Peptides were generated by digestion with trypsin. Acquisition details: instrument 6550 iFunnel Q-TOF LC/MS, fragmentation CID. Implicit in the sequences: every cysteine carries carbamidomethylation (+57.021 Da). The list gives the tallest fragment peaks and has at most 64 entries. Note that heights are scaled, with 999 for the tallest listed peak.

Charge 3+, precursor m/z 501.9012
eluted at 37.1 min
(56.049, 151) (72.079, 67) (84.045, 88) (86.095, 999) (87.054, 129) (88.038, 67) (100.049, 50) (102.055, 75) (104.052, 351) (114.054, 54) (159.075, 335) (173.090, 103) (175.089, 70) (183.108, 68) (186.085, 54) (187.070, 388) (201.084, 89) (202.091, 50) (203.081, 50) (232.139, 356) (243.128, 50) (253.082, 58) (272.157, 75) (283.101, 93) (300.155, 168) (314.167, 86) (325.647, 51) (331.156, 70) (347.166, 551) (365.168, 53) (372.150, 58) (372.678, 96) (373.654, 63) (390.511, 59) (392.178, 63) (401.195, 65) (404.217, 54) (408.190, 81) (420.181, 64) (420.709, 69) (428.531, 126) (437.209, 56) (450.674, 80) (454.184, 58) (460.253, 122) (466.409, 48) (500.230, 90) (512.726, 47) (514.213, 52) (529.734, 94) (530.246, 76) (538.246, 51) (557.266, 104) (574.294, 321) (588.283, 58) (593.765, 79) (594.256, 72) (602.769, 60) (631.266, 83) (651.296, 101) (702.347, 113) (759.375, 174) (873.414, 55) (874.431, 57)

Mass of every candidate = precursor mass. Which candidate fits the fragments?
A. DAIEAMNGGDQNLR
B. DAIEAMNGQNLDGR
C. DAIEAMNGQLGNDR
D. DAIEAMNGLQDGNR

DAIEAMNGQNLDGR, labeled B. Ion types: b and y; matched: 10 for A, 14 for B, 11 for C and 10 for D.

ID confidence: 0.99
Ions assigned:
84.045 → immonium E-H2O
86.095 → immonium L/I
87.054 → immonium N
88.038 → a1
102.055 → immonium E
104.052 → immonium M
159.075 → a2
173.090 → EA-CO internal
186.085 → GQ internal
187.070 → b2
201.084 → EA internal
232.139 → y2
272.157 → a3
300.155 → b3
314.167 → AIE internal
347.166 → y3
437.209 → y8 2+
460.253 → y4
500.230 → b5
529.734 → y10-NH3 2+
538.246 → y10 2+
557.266 → y5-NH3
574.294 → y5
593.765 → y11-H2O 2+
594.256 → y11-NH3 2+
602.769 → y11 2+
631.266 → b6
702.347 → y6
759.375 → y7
873.414 → y8